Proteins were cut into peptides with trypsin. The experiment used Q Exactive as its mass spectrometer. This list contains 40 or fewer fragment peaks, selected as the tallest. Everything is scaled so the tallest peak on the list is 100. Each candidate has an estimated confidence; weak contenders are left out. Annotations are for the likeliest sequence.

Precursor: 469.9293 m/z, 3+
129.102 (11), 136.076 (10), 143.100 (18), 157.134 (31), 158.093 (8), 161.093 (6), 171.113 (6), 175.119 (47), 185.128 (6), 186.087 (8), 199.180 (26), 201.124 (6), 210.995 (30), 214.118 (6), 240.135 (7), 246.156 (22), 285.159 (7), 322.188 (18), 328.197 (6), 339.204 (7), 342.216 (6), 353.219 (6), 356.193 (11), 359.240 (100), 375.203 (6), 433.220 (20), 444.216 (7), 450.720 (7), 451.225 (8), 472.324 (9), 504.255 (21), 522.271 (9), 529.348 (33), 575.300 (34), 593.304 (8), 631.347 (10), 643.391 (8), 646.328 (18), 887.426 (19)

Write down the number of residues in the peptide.
A total of 14 residues.

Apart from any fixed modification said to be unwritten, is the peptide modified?
No reportable modification.

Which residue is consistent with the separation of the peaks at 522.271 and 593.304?
That is a gap of 71.033, so it matches alanine (A) (residue mass 71.037).

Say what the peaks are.
* 175.119 = y1 +R
* 246.156 = y2 +A
* 359.240 = y3 +L
* 472.324 = y4 +I
* 529.348 = y5 +G
* 643.391 = y6 +N
* 451.225 = b4
* 522.271 = b5 +A
* 593.304 = b6 +A
* 158.093 = y1-NH3
* 342.216 = y3-NH3
* 631.347 = y13-NH3^2+
* 433.220 = b4-H2O
* 504.255 = b5-H2O
* 575.300 = b6-H2O
* 646.328 = b7-H2O
* 157.134 = int. AL-CO
* 171.113 = int. GI
* 185.128 = int. AL
* 214.118 = int. AAA
* 322.188 = int. ALH

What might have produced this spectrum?
1. EALHAAATNGILAR (confidence 0.99)

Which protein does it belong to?
Probable potassium transport system protein Kup (kup, Q57CC4), residues 63 to 76.

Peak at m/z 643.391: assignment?
m/z 643.391, ion y6, the last 6 residues (NGILAR), charge 1+.

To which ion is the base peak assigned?
m/z 359.240 represents y3, namely the last 3 residues (LAR), charge 1+.

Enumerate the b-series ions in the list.
b4, b5 and b6.